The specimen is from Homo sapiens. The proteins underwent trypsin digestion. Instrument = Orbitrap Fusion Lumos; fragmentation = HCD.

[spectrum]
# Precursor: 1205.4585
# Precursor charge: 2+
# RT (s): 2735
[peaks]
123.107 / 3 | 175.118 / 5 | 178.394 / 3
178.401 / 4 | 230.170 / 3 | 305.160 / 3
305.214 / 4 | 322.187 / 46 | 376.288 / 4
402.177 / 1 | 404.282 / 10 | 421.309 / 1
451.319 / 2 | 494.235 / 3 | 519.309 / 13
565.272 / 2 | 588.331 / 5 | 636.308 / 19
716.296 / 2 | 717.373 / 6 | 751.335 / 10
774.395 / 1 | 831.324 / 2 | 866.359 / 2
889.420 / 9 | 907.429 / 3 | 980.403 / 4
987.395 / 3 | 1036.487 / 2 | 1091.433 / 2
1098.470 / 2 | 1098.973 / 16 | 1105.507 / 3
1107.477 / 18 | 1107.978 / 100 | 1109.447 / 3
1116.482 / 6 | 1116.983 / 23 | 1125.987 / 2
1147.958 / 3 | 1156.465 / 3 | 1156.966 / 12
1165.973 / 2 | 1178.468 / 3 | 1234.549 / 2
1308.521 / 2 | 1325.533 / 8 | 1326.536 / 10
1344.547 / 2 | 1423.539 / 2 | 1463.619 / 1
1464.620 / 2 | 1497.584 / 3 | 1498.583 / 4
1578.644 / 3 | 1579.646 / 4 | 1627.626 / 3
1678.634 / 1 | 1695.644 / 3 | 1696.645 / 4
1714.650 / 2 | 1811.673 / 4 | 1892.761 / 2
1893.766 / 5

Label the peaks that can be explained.
175.118 y1
305.160 y2-NH3
305.214 tag ion
322.187 y2
376.288 a1
404.282 b1
494.235 y4
519.309 b2
565.272 y5
588.331 b3-H3PO4
636.308 y6
717.373 b4-H3PO4
751.335 y7
774.395 b5-H3PO4
866.359 y8
889.420 b6-H3PO4
980.403 y9
987.395 b6
1036.487 b7-H3PO4
1091.433 y10-H2O
1109.447 y10
1156.465 parent-H3PO4(2+)
1178.468 y11-H3PO4
1325.533 y12-H3PO4
1326.536 y12-H3PO4+i
1497.584 y14-H3PO4
1498.583 y14-H3PO4+i

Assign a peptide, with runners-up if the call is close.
{"(+304.21)-VDS(+79.97)EGDFS(+79.97)ENDDAAGDFR": 0.99}

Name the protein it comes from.
A-kinase anchor protein 8 (AKAP8, O43823), residues 321 to 338.

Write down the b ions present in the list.
b1, b2 and b6.